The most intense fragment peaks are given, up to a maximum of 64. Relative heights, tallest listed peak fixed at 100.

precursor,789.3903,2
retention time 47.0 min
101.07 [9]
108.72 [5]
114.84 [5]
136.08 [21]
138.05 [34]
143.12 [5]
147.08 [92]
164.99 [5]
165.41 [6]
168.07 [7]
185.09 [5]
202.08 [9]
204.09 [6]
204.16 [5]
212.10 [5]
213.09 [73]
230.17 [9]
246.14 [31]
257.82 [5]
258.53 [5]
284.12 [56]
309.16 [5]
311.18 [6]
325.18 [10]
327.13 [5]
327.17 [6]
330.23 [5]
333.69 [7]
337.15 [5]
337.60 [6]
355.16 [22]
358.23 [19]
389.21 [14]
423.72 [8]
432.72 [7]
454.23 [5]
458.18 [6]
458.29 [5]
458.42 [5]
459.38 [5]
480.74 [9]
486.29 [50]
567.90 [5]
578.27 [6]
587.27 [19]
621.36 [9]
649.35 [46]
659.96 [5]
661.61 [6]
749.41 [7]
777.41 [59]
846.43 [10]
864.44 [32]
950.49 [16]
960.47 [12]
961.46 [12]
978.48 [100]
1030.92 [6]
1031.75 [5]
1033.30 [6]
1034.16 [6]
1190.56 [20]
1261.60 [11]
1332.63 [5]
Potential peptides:
#1 [TMT6plex]-QQYQSNPDAAVQ (confidence 99%)
Molecular formula: C64[13C]4H105N18[15N]O24
Theoretical neutral mass: 1576.7684 Da
Precursor error: -1.5 ppm
Share of listed intensity explained: 75%
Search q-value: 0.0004
Neutral mass: 1576.766 Da
Order not fixed by the main ion series: P7-D8
Peaks accounted for: {"immonium Q": 101.07, "immonium Y": 136.08, "y1": 147.08, "internal PD-CO": 185.09, "internal SN": 202.08, "internal NP": 212.10, "internal PD": 213.09, "cleaved tag": 230.17, "y2": 246.14, "internal PDA": 284.12, "internal NPD": 327.13, "a1": 330.23, "internal PDAA": 355.16, "b1": 358.23, "internal PDAAV": 454.23, "a2": 458.29, "b2": 486.29, "a3": 621.36, "b3": 649.35, "a4": 749.41, "b4": 777.41, "b5-H2O": 846.43, "b5": 864.44, "a6": 950.49, "b6-H2O": 960.47, "b6-NH3": 961.46, "b6": 978.48, "b8": 1190.56, "b9": 1261.60, "b10": 1332.63}

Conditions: The sample comes from Mus musculus. Sample details: material: primary lung fibroblasts; tmt channels: control, hypoosmotic, hyperosmotic, low temperature, high temperature (duplicates) mixed in one run. Enzyme used for proteolysis: trypsin. Fragmentation was carried out by HCD, with Q Exactive as the instrument.